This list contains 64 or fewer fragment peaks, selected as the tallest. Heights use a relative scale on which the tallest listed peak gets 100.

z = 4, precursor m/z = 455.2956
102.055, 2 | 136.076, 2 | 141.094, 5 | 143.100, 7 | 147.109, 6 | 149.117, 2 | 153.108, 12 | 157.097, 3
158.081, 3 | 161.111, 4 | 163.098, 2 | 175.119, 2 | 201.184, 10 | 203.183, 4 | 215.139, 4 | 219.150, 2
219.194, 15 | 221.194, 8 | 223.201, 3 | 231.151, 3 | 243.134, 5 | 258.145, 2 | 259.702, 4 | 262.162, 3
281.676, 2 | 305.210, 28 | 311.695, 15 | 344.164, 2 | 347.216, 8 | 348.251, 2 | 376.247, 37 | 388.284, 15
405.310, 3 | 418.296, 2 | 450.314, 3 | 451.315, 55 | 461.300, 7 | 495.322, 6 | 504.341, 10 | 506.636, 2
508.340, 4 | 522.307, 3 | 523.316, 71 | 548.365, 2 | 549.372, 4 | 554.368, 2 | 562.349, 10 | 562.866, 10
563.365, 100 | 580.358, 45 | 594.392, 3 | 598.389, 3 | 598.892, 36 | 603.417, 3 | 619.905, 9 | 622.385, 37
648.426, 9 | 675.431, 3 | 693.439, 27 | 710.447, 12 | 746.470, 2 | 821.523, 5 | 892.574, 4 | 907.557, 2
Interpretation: [iTRAQ8plex]-AFVAK[iTRAQ8plex]LEK[iTRAQ8plex] 99%
Mods: an iTRAQ 8-plex tag on the N-terminus, an iTRAQ 8-plex tag on K5 and an iTRAQ 8-plex tag on K8 | Calculated monoisotopic mass: 1817.1543 Da | Error: -0.5 ppm | Share of listed intensity explained: 70% | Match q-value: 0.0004 | Taxon: Phaeodactylum tricornutum | Precursor neutral mass: 1817.153 Da | Residues whose order the peaks leave open: A4-K5
Peak assignments: 563.365 b5++, 523.316 b2, 451.315 y1, 580.358 y2, 622.385 b3, 376.247 b1, 598.892 y5++, 305.210 intact tag, 693.439 y3, 562.349 y2-H2O, 504.341 internal AK[iTRAQ8plex], 619.905 b6++, 648.426 y6++, 495.322 a2, 243.134 internal LE, 215.139 internal LE-CO, 675.431 y3-H2O, 594.392 a3, 102.055 imm. E, 746.470 internal AK[iTRAQ8plex]LE, 281.676 y2-H2O++, 348.251 a1

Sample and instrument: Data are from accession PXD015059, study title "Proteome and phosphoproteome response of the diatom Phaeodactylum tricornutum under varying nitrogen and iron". The sample under study is from Phaeodactylum tricornutum. The sample: material: cells. The peptides result from digestion with trypsin. Acquisition was done on LTQ Orbitrap Velos.